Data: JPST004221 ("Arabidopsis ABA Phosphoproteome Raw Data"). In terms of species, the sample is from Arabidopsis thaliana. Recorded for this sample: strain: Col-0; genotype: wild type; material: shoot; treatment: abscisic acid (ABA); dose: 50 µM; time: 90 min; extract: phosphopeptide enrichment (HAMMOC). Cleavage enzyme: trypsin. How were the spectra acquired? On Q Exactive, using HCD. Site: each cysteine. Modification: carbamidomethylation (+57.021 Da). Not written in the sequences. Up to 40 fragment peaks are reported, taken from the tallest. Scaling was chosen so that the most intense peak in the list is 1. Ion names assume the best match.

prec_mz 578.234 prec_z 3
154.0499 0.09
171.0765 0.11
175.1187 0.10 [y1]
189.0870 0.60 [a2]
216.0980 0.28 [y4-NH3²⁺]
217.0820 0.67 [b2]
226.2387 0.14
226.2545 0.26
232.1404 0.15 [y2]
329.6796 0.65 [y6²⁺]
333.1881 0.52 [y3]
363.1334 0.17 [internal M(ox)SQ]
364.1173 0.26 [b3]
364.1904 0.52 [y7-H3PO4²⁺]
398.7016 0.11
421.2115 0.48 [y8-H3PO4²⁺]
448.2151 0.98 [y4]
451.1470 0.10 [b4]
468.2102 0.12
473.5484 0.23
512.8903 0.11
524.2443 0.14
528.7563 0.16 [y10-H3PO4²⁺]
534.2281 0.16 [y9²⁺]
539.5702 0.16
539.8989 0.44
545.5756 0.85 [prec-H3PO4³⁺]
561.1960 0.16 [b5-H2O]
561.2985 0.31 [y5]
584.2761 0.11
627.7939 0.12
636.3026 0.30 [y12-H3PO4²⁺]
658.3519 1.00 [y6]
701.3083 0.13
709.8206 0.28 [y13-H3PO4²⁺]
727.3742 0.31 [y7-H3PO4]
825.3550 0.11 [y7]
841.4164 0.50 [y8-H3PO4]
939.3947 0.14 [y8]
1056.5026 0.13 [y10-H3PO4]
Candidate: SEM(ox)SQSQNS(ph)PIDTGR, probability 99%
Modifications: oxidation on M3 and phosphorylation on S9
Molecular formula: C63H106N21O32PS
Calculated monoisotopic mass: 1731.6771 Da
Intensity explained: 81%
Backbone bonds with an ion: 12 of 14
Order taken from the database: S1-E2, Q5-S6